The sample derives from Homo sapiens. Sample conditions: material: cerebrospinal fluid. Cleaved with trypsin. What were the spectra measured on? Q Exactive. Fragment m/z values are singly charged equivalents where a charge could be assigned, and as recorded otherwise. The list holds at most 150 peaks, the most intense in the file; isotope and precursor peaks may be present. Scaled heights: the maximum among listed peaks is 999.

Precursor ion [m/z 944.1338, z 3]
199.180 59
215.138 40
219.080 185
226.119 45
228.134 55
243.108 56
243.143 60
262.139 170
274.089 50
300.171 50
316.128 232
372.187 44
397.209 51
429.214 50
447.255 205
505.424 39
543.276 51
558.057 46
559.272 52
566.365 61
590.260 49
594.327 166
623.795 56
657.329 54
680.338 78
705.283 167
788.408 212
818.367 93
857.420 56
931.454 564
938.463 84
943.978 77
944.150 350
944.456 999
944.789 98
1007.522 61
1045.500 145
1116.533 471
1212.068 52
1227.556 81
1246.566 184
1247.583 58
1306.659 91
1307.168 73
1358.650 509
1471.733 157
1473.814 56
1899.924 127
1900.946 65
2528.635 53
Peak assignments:
y2 +DK	262.139
y4 +GK	447.255
y5 +F	594.327
y6 +H[Carbamidomethyl]	788.408
y8 +QE	1045.500
y9 +A	1116.533
y11 +NQ	1358.650
y12 +L	1471.733
y14^2+ +EL	857.420
y15 +W	1899.924
y22^2+	1306.659
b2 +SM	219.080
b6	590.260
b7 +D	705.283
b8 +L	818.367
b9 +I	931.454
b10^2+ +W	559.272
b11 +E	1246.566
b11^2+	623.795
b12^2+ +L	680.338
y10-17	1227.556
b21-18^2+	1212.068
precursor-17^3+	938.463
int. LN	228.134
int. NQ	243.108
int. GGK	243.143
int. IW	300.171
int. WE	316.128
int. GGKE	372.187
int. IWE	429.214
y22^2+ isotope	1307.168
Top candidate: SMGGKEDLIWELLNQAQEH[Carbamidomethyl]FGKDK - 0.70 or another sequence or form - 0.30